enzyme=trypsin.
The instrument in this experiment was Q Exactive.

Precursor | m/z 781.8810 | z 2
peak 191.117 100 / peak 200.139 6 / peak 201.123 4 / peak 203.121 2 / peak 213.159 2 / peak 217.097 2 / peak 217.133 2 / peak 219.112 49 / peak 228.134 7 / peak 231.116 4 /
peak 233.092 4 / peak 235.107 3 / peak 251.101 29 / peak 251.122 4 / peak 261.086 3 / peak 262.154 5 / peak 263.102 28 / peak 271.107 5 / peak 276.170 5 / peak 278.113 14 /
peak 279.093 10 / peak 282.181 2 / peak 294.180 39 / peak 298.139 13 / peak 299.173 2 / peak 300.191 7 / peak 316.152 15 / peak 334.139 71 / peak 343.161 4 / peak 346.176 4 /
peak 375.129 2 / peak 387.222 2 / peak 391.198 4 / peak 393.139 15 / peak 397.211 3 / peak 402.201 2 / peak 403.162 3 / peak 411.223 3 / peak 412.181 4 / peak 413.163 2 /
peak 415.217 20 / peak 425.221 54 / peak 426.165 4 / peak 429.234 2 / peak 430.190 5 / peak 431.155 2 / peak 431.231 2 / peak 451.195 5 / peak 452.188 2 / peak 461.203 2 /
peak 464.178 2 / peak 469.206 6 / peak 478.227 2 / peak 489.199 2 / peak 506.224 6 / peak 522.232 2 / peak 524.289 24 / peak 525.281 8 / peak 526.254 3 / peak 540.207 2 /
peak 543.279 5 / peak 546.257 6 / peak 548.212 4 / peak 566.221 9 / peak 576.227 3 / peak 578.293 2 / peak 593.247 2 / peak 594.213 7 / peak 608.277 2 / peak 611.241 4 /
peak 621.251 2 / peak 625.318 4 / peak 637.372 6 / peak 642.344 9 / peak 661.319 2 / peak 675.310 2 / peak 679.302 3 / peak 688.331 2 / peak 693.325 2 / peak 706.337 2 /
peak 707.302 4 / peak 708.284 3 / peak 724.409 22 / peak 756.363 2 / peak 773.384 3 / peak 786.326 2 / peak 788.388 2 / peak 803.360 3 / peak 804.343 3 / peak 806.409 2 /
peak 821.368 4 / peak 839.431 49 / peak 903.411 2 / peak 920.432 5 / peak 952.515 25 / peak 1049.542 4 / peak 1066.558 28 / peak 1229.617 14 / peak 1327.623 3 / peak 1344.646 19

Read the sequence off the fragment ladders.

At charge 2+, a precursor m/z of 781.8810 gives a neutral mass of 1561.747 Da.

y series, C-terminal residue first, counted from water plus a proton (19.018):
y2 294.180: +275.162 = maybe F + K; order not shown
y3 425.221: +131.041 = M
y4 524.289: +99.068 = V
y5 637.372: +113.083 = L/I
y6 724.409: +87.037 = S
y7 839.431: +115.022 = D
y8 952.515: +113.084 = L/I
y9 1066.558: +114.043 = N
y10 1229.617: +163.059 = Y
y11 1344.646: +115.029 = D
What is left from the last y ion to MH+: 218.11 = maybe A + F; order not shown

b series, read from the N-terminus, beginning at a proton (1.007):
b2 219.112: +218.105 = maybe A + F; order not shown
b3 334.139: +115.027 = D
b5 611.241: +277.102 = maybe N + Y; order not shown

Reading, N- to C-terminus: (218.105 Da)DYNLDSLVM(275.162 Da) (unresolved stretches are given as masses). Leu and Ile weigh the same, so both are written L.

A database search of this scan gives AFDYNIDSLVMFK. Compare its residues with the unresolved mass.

AF accounts for the 218.105 gap (calc. 218.106).
FK accounts for the 275.162 gap (calc. 275.163).
Total: 1561.749 Da calculated, 1561.747 Da from the precursor.

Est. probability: 0.99
Annotated peaks: 294.180 y_2 +FK | 425.221 y_3 +M | 524.289 y_4 +V | 637.372 y_5 +L | 724.409 y_6 +S | 839.431 y_7 +D | 952.515 y_8 +I | 1066.558 y_9 +N | 1229.617 y_10 +Y | 1344.646 y_11 +D | 219.112 b_2 +AF | 334.139 b_3 +D | 611.241 b_5 +YN | 276.170 y_2-H2O | 1327.623 y_11-NH3 | 594.213 b_5-NH3 | 707.302 b_6-NH3 | 191.117 a_2 | 200.139 internal NI-CO | 201.123 internal SL | 203.121 internal VM-CO | 213.159 internal LV | 228.134 internal NI | 231.116 internal VM | 235.107 internal FD-CO | 263.102 internal FD | 278.113 internal YN | 282.181 internal SLV-H2O | 298.139 internal IDS-H2O | 300.191 internal SLV | 316.152 internal IDS | 343.161 internal NID | 391.198 internal YNI | 393.139 internal DYN | 415.217 internal DSLV | 426.165 internal FDY | 429.234 internal IDSL | 430.190 internal NIDS | 431.231 internal SLVM | 506.224 internal DYNI | 540.207 internal FDYN